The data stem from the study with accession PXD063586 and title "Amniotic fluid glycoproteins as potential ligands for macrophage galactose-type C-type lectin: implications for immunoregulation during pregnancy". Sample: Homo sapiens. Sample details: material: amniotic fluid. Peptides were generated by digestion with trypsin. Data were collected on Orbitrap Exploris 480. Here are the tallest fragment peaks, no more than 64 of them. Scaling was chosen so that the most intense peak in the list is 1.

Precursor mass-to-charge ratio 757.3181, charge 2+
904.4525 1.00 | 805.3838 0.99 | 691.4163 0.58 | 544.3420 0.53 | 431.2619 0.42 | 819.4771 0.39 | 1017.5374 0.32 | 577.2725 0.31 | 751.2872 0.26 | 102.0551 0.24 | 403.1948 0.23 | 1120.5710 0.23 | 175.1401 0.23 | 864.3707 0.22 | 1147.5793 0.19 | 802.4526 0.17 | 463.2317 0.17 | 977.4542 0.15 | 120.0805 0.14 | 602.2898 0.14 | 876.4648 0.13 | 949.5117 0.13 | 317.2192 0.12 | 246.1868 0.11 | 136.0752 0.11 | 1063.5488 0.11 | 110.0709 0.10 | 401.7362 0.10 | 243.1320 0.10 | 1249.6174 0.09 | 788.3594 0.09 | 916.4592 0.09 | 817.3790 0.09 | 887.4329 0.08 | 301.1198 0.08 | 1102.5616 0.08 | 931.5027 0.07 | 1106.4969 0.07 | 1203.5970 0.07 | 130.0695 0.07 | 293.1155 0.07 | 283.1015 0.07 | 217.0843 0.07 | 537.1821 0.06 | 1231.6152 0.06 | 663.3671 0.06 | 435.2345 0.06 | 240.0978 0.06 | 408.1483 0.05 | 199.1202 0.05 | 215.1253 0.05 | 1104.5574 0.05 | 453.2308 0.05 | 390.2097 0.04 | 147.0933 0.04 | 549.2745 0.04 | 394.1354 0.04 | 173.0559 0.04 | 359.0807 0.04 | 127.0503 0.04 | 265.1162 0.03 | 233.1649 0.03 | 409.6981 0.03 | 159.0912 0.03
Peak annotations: immonium E (102.0551); immonium Y (136.0752); a2+ (217.0843); y3+ (390.2097); b4+ (537.1821); y5+ (602.2898); y6+ (751.2872); y7+ (864.3707); y8+ (977.4542); y9+ (1106.4969)
Ranking:
- DEYELLC[Methylthio]PDNTR - 90%
Mods: methylthio (MMTS) blocking on C7
Calculated mass: 1512.6225 Da
Matched intensity: 14%
Bonds covered: 6 of 11
Source protein: Lactotransferrin (LTF, P02788)
Location: 244-255
Protein's organism: Homo sapiens
Precursor neutral mass: 1512.622 Da
Residues the ladder does not order: D1-Y3, P8-D9, N10-R12